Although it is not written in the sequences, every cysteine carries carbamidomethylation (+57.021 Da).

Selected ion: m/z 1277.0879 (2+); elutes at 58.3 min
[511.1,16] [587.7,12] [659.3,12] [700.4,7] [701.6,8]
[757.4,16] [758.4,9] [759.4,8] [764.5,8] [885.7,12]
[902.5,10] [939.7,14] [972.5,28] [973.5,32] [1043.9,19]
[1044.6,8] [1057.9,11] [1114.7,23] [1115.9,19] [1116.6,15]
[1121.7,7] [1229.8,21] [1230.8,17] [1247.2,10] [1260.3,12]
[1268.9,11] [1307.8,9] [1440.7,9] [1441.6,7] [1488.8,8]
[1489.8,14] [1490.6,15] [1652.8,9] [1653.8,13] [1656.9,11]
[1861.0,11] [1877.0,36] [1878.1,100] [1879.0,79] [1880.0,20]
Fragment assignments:
587.7: y6+
700.4: y7+
885.7: y9+
972.5: y10+
1043.9: y11+
1114.7: y12+
1229.8: y13+
1488.8: y15+
1877.0: y18+
902.5: b8+
659.3: b6-H2O+
1307.8: b11-NH3+
757.4: b7-NH3+ or y8+
1115.9: y12+ M+1
1230.8: y13+ M+1
Top candidate: QANMTMPQYCVDAASQGLGGLQGR (90%)
PTMs: only the fixed ones | Chemical formula: C104H169N33O36S3 | Error: +1.7 ppm | Intensity explained: 35% | Bond coverage: 10 of 23 | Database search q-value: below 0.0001 | Protein's organism: Cutibacterium granulosum | Measured neutral mass: 2552.161 Da

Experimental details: Species: Cutibacterium granulosum DSM 20700. Enzymatic digestion was performed using trypsin. Measured on Orbitrap Fusion Lumos (CID). Fragment m/z values are accurate only to about 0.5.